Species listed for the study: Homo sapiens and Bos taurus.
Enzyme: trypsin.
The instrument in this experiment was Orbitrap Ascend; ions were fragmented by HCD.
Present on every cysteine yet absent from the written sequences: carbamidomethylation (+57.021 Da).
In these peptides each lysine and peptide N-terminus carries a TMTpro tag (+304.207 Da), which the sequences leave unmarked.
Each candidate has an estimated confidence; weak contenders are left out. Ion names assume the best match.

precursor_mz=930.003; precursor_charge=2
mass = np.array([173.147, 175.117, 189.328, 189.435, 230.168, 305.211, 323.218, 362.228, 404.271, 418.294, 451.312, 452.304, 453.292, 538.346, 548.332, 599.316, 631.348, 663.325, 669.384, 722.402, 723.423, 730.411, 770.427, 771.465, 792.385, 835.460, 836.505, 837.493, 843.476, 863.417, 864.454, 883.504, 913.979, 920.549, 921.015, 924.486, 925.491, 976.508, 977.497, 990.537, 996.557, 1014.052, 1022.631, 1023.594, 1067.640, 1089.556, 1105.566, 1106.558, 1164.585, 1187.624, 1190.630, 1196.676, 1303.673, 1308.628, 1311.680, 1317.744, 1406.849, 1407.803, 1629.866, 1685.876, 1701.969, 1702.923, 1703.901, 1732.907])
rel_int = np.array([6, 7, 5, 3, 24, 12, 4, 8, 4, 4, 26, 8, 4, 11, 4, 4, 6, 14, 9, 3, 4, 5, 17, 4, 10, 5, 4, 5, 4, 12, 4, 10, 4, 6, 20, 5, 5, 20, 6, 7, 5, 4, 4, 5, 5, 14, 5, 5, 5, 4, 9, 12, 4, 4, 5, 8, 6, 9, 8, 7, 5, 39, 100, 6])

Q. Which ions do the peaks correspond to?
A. 451.312 [y_1]; 538.346 [y_2]; 669.384 [y_3]; 770.427 [y_4]; 883.504 [y_5]; 1067.640 [y_7]; 1196.676 [y_8]; 1311.680 [y_9]; 362.228 [b_1]; 663.325 [b_3]; 792.385 [b_4]; 863.417 [b_5]; 976.508 [b_6]; 1190.630 [b_8]; 1303.673 [b_9-18]; 921.015 [p-18(2+)]; 305.211 [intact tag]

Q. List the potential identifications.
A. GWDEALLTMSK
How sure: firm, 99%

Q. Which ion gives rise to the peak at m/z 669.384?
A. The peak at m/z 669.384 comes from y_3, that is, the last 3 residues (MSK), charge 1+.

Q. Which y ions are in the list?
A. y1, y2, y3, y4, y5, y7, y8 and y9.

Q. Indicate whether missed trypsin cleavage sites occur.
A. There are none.

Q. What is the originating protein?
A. Peptidyl-prolyl cis-trans isomerase FKBP3 (FKBP3, Q00688, Homo sapiens), residues 174 to 184; the same sequence is also encoded elsewhere (other genes: 1).